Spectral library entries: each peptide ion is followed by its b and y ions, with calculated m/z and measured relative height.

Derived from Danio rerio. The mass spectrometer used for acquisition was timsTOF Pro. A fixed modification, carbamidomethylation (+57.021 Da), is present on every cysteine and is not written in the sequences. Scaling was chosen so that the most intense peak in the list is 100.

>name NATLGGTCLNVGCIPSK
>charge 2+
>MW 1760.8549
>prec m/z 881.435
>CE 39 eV
234.145:6 y2
287.135:7 b3
331.198:100 y3
400.219:45 b4
444.282:26 y4
457.241:50 b5
514.262:7 b6
604.312:6 y5
615.310:17 b7
661.334:46 y6
760.402:19 y7
775.340:6 b8
874.445:30 y8
888.424:6 b9
987.529:12 y9
1002.467:5 b10
1101.536:22 b11
1147.560:27 y10
1248.608:18 y11
1362.650:6 y13
1431.672:14 b14
1475.734:6 y14
END

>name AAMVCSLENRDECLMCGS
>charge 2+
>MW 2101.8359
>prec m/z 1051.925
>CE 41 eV
274.122:18 b3
323.102:80 y3
373.190:55 b4
454.142:100 y4
533.221:61 b5
567.227:29 y5
620.253:30 b6
727.257:43 y6
733.337:19 b7
856.300:8 y7
862.380:16 b8
971.327:8 y8
976.423:8 b9
1127.428:22 y9
1132.524:10 b10
1241.471:21 y10
1247.551:8 b11
1376.593:17 b12
1483.597:20 y12
1570.629:12 y13
1649.708:8 b14
END

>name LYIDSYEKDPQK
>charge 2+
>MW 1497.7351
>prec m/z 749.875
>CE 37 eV
277.155:100 b2
372.224:48 y3
487.251:48 y4
505.266:22 b4
592.298:34 b5
615.346:9 y5
744.389:56 y6
884.404:23 b7
907.452:42 y7
994.484:39 y8
1109.511:33 y9
1127.526:39 b9
1222.595:22 y10
END

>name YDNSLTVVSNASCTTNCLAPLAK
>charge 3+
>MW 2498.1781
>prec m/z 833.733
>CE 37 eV
218.150:15 y2
279.098:6 b2
331.234:19 y3
386.723:12 y7^2+
393.140:12 b3
428.287:100 y4
443.744:3 y8^2+
480.173:10 b4
494.268:13 y9^2+
499.324:34 y5
544.792:10 y10^2+
593.257:5 b5
612.408:12 y6
624.807:10 y11^2+
694.304:11 b6
703.842:9 y13^2+
760.863:4 y14^2+
772.439:8 y7
793.373:11 b7
804.379:6 y15^2+
853.914:13 y16^2+
886.482:19 y8
892.441:3 b8
979.473:3 b9
987.529:10 y9
1088.577:11 y10
1093.516:8 b10
1164.553:5 b11
1248.608:11 y11
1335.640:16 y12
END

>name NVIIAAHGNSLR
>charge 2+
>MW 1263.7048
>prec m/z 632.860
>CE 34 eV
214.119:38 b2
288.203:15 y2
327.203:75 b3
375.235:26 y3
440.287:21 b4
489.278:13 y4
511.324:25 b5
546.299:91 y5
582.361:12 b6
683.358:79 y6
719.420:5 b7
754.395:75 y7
776.441:6 b8
825.433:100 y8
890.484:8 b9
938.517:38 y9
977.516:11 b10
1051.601:13 y10
1150.669:2 y11
END

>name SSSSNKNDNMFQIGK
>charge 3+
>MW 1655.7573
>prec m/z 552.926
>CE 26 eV
204.134:30 y2
296.140:27 b6^2+
296.676:43 y5^2+
317.218:98 y3
349.135:43 b4
362.197:21 y6^2+
445.277:67 y4
467.697:38 b9^2+
476.731:24 y8^2+
533.217:45 b10^2+
591.273:20 b6
592.345:85 y5
597.800:70 y10^2+
654.822:37 y11^2+
670.780:36 b12^2+
698.338:87 y12^2+
705.316:9 b7
723.386:66 y6
741.854:100 y13^2+
785.370:37 y14^2+
820.343:21 b8
837.429:24 y7
934.386:46 b9
952.456:11 y8
1065.427:32 b10
1066.499:7 y9
1212.495:7 b11
END

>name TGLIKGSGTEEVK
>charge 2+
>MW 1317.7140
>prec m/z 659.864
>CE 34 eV
246.181:10 y2
272.160:100 b3
375.224:64 y3
385.245:49 b4
513.340:13 b5
570.361:21 b6
605.314:39 y5
657.393:83 b7
662.336:40 y6
714.414:29 b8
749.368:22 y7
806.389:94 y8
815.462:51 b9
934.484:57 y9
944.505:24 b10
1047.568:27 y10
1073.547:23 b11
1172.616:48 b12
END

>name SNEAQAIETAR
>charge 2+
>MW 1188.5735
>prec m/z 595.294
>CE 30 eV
202.082:25 b2
331.125:72 b3
347.204:32 y3
402.162:49 b4
476.246:100 y4
530.221:14 b5
589.330:17 y5
601.258:58 b6
660.367:97 y6
788.426:81 y7
859.463:53 y8
988.506:35 y9
END

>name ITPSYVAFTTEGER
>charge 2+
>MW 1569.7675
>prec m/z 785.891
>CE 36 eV
215.139:86 b2
304.162:62 y2
361.183:59 y3
399.224:83 b4
562.287:22 b5
591.273:17 y5
661.356:36 b6
692.321:78 y6
732.393:60 b7
839.389:62 y7
879.461:22 b8
910.427:100 y8
1009.495:40 y9
1172.558:64 y10
1259.590:16 y11
1356.643:36 y12
END

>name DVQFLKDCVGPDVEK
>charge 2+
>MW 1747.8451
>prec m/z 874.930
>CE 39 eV
215.103:24 b2
276.155:39 y2
343.161:46 b3
375.224:74 y3
490.230:100 b4
490.251:67 y4
587.304:27 y5
603.314:48 b5
644.325:26 y6
731.409:33 b6
743.393:32 y7
846.436:46 b7
903.424:22 y8
1006.466:37 b8
1018.451:65 y9
1105.535:11 b9
1146.546:38 y10
1162.556:34 b10
1259.630:10 y11
END

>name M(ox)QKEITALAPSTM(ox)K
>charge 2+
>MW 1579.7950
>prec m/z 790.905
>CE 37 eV
276.101:13 b2
294.148:19 y2
395.196:70 y3
404.196:31 b3
533.239:32 b4
579.281:100 y5
646.323:91 b5
650.318:12 y6
747.371:23 b6
763.402:34 y7
834.439:12 y8
931.492:49 b8
935.487:40 y9
1002.529:31 b9
1305.708:12 y12
END

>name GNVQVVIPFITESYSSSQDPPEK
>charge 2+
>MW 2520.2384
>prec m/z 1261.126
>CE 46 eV
271.140:18 b3
373.208:33 y3
399.199:30 b4
470.261:32 y4
498.267:40 b5
585.288:11 y5
597.336:100 b6
710.420:80 b7
713.346:10 y6
800.378:9 y7
807.472:28 b8
887.411:9 y8
954.541:4 b9
974.443:13 y9
1067.625:15 b10
1137.506:3 y10
1168.672:9 b11
1224.538:15 y11
1297.715:16 b12
1353.580:3 y12
1384.747:14 b13
1454.628:11 y13
1547.810:9 b14
END

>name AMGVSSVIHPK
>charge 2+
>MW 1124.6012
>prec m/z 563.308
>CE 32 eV
203.085:13 b2
244.166:23 y2
260.106:44 b3
359.175:40 b4
381.224:100 y3
446.207:25 b5
494.309:40 y4
533.239:25 b6
593.377:20 y5
632.307:11 b7
680.409:57 y6
745.391:5 b8
767.441:96 y7
866.509:13 y8
882.450:5 b9
923.531:42 y9
1054.571:11 y10
END